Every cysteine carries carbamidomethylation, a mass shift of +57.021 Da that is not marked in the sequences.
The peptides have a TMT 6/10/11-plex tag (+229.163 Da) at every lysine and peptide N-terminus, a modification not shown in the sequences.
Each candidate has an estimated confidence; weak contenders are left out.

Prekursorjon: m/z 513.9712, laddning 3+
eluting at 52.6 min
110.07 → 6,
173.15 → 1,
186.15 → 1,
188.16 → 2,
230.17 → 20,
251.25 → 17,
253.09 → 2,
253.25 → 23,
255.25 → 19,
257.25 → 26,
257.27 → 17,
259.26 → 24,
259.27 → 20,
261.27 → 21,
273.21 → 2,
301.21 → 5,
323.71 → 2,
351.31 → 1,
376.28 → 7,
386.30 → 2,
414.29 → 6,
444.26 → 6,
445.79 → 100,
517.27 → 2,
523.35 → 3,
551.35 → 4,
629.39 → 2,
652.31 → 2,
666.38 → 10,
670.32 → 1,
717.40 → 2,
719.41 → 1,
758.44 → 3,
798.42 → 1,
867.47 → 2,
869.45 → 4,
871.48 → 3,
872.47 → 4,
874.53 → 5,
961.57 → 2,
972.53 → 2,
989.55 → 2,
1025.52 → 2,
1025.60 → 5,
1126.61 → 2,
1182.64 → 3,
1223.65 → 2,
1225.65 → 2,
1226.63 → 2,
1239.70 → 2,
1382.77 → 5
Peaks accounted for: 376.28 = y1, 323.71 = y3 2+, 874.53 = y5, 989.55 = y6, 1126.61 = y7, 1239.70 = y8, 301.21 = b1, 414.29 = b2, 551.35 = b3, 666.38 = b4, 629.39 = y3-NH3, 758.44 = y4-NH3, 972.53 = y6-NH3, 273.21 = a1, 386.30 = a2, 523.35 = a3, 110.07 = immonium H, 230.17 = whole tag
Call: ALHDVENRK
ID confidence: confident
Competing matches: nothing close
Modifications: only the fixed ones
Elemental formula: C61[13C]8H116N18[15N]2O19
Calculated monoisotopic mass: 1538.8935 Da
Intensity explained: 21%
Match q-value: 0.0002
Source protein: Vitellogenin (MGAL_10B083961, A0A8B6F3S5)
Protein positions: 520-528
Taxon: Mytilus galloprovincialis
Precursor neutral mass: 1538.892 Da
Residues the ladder does not order: V5-E6, N7-R8

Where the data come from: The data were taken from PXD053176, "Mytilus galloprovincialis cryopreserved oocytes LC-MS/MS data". The sample analysed here came from Mytilus galloprovincialis. The sample: material: oocytes; multiplexed conditions: seawater control, DMSO 1.5 M, ethylene glycol 1.5 M, each cryoprotectant with flash freezing or monitored slow freezing; fraction: 3. Proteins were digested with trypsin. Mass spectrometer: LTQ Orbitrap Elite.